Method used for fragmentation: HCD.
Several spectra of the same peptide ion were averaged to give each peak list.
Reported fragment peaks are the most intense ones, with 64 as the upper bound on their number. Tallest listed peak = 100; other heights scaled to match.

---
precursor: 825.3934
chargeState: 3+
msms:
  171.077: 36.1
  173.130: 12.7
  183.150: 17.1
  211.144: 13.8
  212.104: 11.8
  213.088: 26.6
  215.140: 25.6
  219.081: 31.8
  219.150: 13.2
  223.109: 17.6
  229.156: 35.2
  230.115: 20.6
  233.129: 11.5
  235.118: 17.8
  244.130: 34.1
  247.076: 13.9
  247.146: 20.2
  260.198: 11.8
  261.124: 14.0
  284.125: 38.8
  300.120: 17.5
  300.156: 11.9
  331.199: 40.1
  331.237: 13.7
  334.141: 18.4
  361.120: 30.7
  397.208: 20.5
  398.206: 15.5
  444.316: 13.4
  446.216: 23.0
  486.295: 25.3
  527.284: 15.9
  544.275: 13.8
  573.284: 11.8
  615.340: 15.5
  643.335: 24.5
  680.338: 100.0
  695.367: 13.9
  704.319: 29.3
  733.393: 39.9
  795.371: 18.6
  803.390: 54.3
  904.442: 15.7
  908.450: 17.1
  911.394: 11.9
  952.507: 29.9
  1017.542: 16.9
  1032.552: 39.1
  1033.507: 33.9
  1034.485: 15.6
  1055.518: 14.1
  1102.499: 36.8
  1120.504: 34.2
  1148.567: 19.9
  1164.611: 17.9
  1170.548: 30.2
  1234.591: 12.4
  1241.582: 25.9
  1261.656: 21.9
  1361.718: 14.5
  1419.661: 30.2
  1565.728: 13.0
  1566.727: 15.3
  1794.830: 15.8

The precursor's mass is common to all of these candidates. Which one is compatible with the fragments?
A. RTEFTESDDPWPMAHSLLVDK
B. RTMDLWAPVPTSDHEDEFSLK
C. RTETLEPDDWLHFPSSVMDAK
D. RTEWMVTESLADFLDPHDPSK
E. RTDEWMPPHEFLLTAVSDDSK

Option D, RTEWMVTESLADFLDPHDPSK. Ion types: b and y; matched: 0 for A, 2 for B, 0 for C, 15 for D and 0 for E.

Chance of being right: 0.99
Peak labels:
y(6): 680.338
b(6): 803.390
y(3): 331.199
b(9)-H2O: 1102.499
b(9): 1120.504
y(10): 1170.548
b(12): 1419.661
b(5): 704.319
y(11): 1241.582
y(7): 795.371
int ADF: 334.141
int DPS: 300.120
y(8): 908.450
b(15): 1794.830
b(7): 904.442
b(13): 1566.727
y(9): 1055.518
int LAD: 300.156
b(4): 573.284